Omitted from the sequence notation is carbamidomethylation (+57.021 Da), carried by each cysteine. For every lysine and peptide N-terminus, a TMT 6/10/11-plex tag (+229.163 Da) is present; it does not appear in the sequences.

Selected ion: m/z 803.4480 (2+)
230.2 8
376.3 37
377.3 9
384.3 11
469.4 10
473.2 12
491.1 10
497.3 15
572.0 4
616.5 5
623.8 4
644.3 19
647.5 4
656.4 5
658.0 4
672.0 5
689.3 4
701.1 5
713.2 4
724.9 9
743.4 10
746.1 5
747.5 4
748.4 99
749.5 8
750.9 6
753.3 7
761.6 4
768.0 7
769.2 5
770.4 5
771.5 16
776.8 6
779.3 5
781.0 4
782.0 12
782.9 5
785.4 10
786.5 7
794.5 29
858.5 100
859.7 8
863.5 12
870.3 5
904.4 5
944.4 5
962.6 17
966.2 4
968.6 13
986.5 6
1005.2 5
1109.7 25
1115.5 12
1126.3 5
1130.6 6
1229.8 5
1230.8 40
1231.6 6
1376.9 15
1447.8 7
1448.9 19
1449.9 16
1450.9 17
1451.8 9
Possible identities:
- PGLFVDGAEDK, probability 99%
Modified residues: only the fixed ones
Theoretical neutral mass: 1604.8816 Da
Mass error: -0.1 ppm
Explained intensity: 63%
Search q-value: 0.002
Residues the ladder does not order: P1-G2, G7-A8
What each peak is:
230.2 8 ?
376.3 37 y1
377.3 9 y1 isotope
384.3 11 b2
469.4 10 a3
473.2 12 ?
491.1 10 y2
497.3 15 b3
572.0 4 ?
616.5 5 a4
623.8 4 ?
644.3 19 b4
647.5 4 ?
656.4 5 ?
658.0 4 ?
672.0 5 ?
689.3 4 ?
701.1 5 ?
713.2 4 ?
724.9 9 ?
743.4 10 b5
746.1 5 ?
747.5 4 ?
748.4 99 y5
749.5 8 y5 isotope
750.9 6 ?
753.3 7 ?
761.6 4 ?
768.0 7 ?
769.2 5 ?
770.4 5 ?
771.5 16 ?
776.8 6 ?
779.3 5 ?
781.0 4 ?
782.0 12 ?
782.9 5 ?
785.4 10 ?
786.5 7 ?
794.5 29 p-H2O++
858.5 100 b6
859.7 8 b6 isotope
863.5 12 y6
870.3 5 ?
904.4 5 ?
944.4 5 y7-H2O
962.6 17 y7
966.2 4 ?
968.6 13 b8-H2O
986.5 6 b8
1005.2 5 ?
1109.7 25 y8
1115.5 12 b9
1126.3 5 ?
1130.6 6 ?
1229.8 5 ?
1230.8 40 b10
1231.6 6 b10 isotope
1376.9 15 ?
1447.8 7 ?
1448.9 19 ?
1449.9 16 ?
1450.9 17 ?
1451.8 9 ?

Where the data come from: Source organism: Paratrimastix pyriformis. The enzyme used for digestion was trypsin. The mass spectrometer used was Orbitrap Fusion, with CID as the fragmentation method. Expect fragment mass errors of up to 0.5 m/z.